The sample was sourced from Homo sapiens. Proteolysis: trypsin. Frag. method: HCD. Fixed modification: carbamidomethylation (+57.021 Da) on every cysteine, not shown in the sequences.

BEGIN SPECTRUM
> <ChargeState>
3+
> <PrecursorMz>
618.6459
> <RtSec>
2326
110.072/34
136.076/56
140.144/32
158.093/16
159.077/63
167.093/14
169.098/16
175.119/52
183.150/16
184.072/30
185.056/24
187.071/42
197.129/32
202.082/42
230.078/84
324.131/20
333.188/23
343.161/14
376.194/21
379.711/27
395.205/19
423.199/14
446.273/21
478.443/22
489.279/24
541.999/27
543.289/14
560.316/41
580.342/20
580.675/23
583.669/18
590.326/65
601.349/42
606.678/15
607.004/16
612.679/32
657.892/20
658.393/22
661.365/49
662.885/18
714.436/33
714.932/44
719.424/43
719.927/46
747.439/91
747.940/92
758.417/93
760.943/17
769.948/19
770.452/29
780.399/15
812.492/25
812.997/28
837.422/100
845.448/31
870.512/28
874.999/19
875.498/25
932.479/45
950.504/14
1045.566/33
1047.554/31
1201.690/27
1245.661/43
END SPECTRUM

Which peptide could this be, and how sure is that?
DAVEGHPTPLGGYNLSAR (99%)

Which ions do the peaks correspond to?
175.119 [y1], 333.188 [y3], 446.273 [y4], 560.316 [y5], 780.399 [y7], 837.422 [y8], 950.504 [y9], 1047.554 [y10], 1245.661 [y12], 187.071 [b2], 158.093 [y1-NH3], 543.289 [y5-NH3], 159.077 [a2], 324.131 [int(EGH)], 423.199 [int(VEGH)], 110.072 [Imm-H], 136.076 [Imm-Y]

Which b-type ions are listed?
b2.

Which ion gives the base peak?
Peak m/z 837.422 -> y8: the last 8 residues (GGYNLSAR), charge 1+.

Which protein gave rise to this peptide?
Histone deacetylase 4 (HDAC4, P56524), residues 934 to 951.

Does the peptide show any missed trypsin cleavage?
Zero missed sites.